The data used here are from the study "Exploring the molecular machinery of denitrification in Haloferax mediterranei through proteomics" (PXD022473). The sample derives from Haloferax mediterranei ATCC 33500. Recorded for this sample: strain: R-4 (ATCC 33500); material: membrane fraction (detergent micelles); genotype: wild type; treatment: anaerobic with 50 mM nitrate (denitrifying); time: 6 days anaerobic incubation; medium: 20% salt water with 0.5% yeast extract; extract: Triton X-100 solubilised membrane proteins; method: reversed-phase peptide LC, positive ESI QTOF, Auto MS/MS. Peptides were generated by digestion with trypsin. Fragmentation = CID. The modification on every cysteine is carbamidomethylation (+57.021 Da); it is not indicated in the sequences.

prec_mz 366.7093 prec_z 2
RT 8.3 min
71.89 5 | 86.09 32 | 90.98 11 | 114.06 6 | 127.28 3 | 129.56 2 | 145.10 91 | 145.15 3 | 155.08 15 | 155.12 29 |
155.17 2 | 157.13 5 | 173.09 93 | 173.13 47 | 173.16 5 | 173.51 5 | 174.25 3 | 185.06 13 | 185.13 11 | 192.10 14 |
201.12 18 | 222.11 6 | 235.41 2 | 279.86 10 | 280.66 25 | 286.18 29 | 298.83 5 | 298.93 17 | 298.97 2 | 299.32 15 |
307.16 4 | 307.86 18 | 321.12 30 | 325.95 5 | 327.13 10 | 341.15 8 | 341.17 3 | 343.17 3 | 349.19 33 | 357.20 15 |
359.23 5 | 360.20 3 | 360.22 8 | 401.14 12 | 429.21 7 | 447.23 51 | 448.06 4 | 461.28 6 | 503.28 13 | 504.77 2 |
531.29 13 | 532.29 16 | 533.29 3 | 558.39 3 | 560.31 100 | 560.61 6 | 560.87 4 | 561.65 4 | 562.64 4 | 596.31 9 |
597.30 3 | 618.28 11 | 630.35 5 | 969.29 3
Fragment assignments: y5+ at 560.31; b2+ at 173.09; a2+ at 145.10; y4+ at 447.23; Imm-L/I at 86.09; b3+ at 286.18; y5++ at 280.66; y4-H2O+ at 429.21; y3-NH3+ at 343.17; y3+ at 360.20
Candidate: TALSNAR
ID confidence: tentative, 55%
Lower-ranked matches: -